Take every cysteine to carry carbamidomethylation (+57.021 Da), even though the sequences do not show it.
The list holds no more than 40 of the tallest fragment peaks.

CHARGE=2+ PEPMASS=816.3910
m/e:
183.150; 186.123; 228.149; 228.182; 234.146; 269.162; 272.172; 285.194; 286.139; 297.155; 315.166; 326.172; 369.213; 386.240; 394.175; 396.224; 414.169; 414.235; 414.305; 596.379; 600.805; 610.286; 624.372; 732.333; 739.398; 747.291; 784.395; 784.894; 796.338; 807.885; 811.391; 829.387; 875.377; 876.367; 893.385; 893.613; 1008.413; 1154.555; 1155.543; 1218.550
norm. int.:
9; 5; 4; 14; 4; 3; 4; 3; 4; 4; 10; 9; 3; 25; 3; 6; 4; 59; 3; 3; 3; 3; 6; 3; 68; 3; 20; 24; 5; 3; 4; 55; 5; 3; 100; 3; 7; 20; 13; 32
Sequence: KGEVPIDPPTGM[+15.9949]CSK
Confidence: secure, 99%
Modifications: oxidation on M12; Chemical formula: C68H114N18O24S2; Calculated mass: 1630.7695 Da; Precursor error: -1.2 ppm; Intensity explained: 86%; Protein's organism: Equus caballus; Observed mass: 1630.767 Da
Assigned peaks: b(2)+ 186.123 | y(2)+ 234.146 | int GEV 286.139 | b(3)-H2O+ 297.155 | b(3)+ 315.166 | int EVP 326.172 | a(4)+ 386.240 | y(3)+ 394.175 | b(4)-H2O+ 396.224 | b(4)+ 414.235 | a(6)+ 596.379 | b(6)+ 624.372 | y(7)-CH4SO+ 732.333 | b(7)+ 739.398 | precursor-CH4SO++ 784.395 | precursor-CH4SO++ isotope 784.894 | y(7)+ 796.338 | precursor-NH3++ 807.885 | y(8)-CH4SO+ 829.387 | y(8)-H2O+ 875.377 | y(8)-NH3+ 876.367 | y(8)+ 893.385 | y(9)+ 1008.413 | y(11)-CH4SO+ 1154.555 | y(11)+ 1218.550

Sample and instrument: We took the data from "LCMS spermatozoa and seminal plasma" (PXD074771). The sample material stems from Equus caballus. Conditions of this sample: material: spermatozoa (semen pellet). Proteins were proteolysed with trypsin. These are HCD spectra acquired on Q Exactive HF.